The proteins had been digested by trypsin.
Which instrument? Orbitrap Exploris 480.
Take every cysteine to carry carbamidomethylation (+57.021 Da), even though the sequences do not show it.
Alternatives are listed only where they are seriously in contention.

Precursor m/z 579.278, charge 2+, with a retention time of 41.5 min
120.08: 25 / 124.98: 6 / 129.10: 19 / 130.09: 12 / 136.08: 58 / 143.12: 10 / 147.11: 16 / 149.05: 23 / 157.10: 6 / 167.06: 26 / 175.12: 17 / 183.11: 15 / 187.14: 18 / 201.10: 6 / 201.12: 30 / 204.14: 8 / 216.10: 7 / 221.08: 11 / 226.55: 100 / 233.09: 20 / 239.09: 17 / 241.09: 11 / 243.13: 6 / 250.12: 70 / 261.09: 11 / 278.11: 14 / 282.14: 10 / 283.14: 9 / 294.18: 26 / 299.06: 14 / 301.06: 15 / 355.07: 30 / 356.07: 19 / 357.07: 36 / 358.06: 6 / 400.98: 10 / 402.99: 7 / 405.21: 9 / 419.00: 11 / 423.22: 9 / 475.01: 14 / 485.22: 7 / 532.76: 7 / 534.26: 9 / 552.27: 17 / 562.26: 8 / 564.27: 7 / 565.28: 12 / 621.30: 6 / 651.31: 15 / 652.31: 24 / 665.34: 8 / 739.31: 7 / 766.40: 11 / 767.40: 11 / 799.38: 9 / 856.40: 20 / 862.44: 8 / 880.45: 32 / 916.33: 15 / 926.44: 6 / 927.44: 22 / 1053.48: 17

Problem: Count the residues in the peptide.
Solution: Peptide length = 9 residues.

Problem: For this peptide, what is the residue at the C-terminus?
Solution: K = lysine.

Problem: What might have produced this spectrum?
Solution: NYNTIEEFK (confident, 99%)

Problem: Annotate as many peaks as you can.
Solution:
120.08,imm(F)
129.10,y1-H2O
130.09,y1-NH3
136.08,imm(Y)
147.11,y1
250.12,a2
261.09,b2-NH3
278.11,b2
294.18,y2
405.21,y3-H2O
423.22,y3
534.26,y4-H2O
552.27,y4
665.34,y5
766.40,y6
862.44,y7-H2O
880.45,y7

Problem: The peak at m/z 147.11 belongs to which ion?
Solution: That peak, m/z 147.11, is y1: the last residue (K), charge 1+.